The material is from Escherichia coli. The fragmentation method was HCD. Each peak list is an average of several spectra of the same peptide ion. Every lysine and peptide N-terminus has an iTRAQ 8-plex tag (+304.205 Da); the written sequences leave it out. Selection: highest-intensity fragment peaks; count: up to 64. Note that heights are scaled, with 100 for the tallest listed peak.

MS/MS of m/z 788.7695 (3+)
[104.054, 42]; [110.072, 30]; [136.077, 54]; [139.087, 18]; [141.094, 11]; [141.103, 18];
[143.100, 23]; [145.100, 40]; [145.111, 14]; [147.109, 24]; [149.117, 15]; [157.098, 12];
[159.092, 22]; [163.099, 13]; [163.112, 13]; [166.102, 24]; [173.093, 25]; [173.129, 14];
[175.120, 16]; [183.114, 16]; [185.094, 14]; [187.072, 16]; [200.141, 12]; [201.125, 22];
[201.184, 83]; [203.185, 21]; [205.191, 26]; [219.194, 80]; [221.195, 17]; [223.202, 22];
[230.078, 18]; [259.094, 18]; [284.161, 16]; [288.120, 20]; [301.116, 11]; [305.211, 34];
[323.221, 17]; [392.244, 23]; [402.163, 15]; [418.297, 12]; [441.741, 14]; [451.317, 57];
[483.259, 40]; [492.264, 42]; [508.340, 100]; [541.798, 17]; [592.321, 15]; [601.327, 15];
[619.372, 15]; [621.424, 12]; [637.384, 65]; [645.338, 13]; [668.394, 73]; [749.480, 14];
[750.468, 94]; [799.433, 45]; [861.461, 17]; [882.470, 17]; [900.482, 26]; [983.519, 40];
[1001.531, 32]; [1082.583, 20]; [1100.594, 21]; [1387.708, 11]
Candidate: SLYMTTVTADNILEGK, almost certain
Calculated mass: 2363.2868 Da
Intensity explained: 55%
Bond coverage: 11 of 15
From protein: Galactofuranose-binding protein YtfQ (ytfQ, P39325)
Peak identities:
[104.054, 42] = M immonium; [110.072, 30] = ?; [136.077, 54] = Y immonium; [139.087, 18] = ?; [141.094, 11] = ?; [141.103, 18] = ?;
[143.100, 23] = ?; [145.100, 40] = internal TA-CO; [145.111, 14] = ?; [147.109, 24] = ?; [149.117, 15] = ?; [157.098, 12] = ?;
[159.092, 22] = ?; [163.099, 13] = ?; [163.112, 13] = ?; [166.102, 24] = ?; [173.093, 25] = internal TA; [173.129, 14] = internal TV-CO;
[175.120, 16] = ?; [183.114, 16] = internal TV-H2O; [185.094, 14] = ?; [187.072, 16] = internal AD; [200.141, 12] = ?; [201.125, 22] = internal TV;
[201.184, 83] = ?; [203.185, 21] = ?; [205.191, 26] = ?; [219.194, 80] = ?; [221.195, 17] = ?; [223.202, 22] = ?;
[230.078, 18] = internal DN; [259.094, 18] = ?; [284.161, 16] = ?; [288.120, 20] = internal TAD; [301.116, 11] = internal ADN; [305.211, 34] = intact tag;
[323.221, 17] = ?; [392.244, 23] = b1; [402.163, 15] = internal TADN; [418.297, 12] = ?; [441.741, 14] = ?; [451.317, 57] = y1;
[483.259, 40] = ?; [492.264, 42] = ?; [508.340, 100] = y2; [541.798, 17] = ?; [592.321, 15] = ?; [601.327, 15] = ?;
[619.372, 15] = y3-H2O; [621.424, 12] = ?; [637.384, 65] = y3; [645.338, 13] = ?; [668.394, 73] = b3; [749.480, 14] = ?;
[750.468, 94] = y4; [799.433, 45] = b4; [861.461, 17] = ?; [882.470, 17] = b5-H2O; [900.482, 26] = b5; [983.519, 40] = b6-H2O;
[1001.531, 32] = b6; [1082.583, 20] = b7-H2O; [1100.594, 21] = b7; [1387.708, 11] = b10